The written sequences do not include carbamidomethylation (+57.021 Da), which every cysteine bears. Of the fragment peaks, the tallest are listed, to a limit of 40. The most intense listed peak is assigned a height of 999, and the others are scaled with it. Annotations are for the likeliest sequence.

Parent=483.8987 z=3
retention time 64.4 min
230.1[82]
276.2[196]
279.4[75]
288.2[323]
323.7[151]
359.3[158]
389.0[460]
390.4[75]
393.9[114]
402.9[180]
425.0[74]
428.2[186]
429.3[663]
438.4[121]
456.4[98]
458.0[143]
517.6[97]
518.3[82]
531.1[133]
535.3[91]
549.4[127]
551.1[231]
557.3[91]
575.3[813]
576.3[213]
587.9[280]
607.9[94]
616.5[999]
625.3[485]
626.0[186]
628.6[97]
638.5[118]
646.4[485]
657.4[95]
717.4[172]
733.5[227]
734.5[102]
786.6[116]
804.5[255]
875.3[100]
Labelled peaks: y2 at 276.2, y3 at 389.0, y4 at 575.3, y4^2+ at 288.2, y5 at 646.4, y6 at 733.5, y11^2+ at 625.3, b5 at 518.3, b7 at 717.4, b7^2+ at 359.3, b9 at 875.3, b9^2+ at 438.4, b10^2+ at 531.1, b11^2+ at 587.9, b12^2+ at 638.5, y4-H2O^2+ at 279.4, y8-H2O^2+ at 458.0, y11-H2O^2+ at 616.5, b9-H2O^2+ at 429.3, b6^2+ or y5^2+ at 323.7, b8-H2O^2+ or y7-H2O^2+ at 393.9, y7^2+ or b8^2+ at 402.9, y7 or b8 at 804.5, y4 iso1 at 576.3, y6 iso1 at 734.5
Top candidate: AEMADQASAWLTR - highly likely; or AEM[+15.9949]ADQAAAWLTR - less likely
The evidence is split between these peptides.
Calculated monoisotopic mass: 1448.6718 Da | Precursor error: +1.7 ppm | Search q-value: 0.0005 | Protein: Complement C4-A (C4A, P0C0L4) | Organism: Homo sapiens

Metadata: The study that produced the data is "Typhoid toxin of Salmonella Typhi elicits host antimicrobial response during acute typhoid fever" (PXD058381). This sample is of Homo sapiens origin. Plasma proteomics of human participants challenged with wild-type toxigenic or toxin-negative Salmonella Typhi, compared with uninfected baseline samples. The study asks which host proteins are released in response to typhoid toxin during bacteraemia. Proteolytic enzyme: trypsin. Acquisition details: instrument LTQ Orbitrap Elite, fragmentation CID. Fragments were measured at unit resolution, so match them within 0.5 m/z.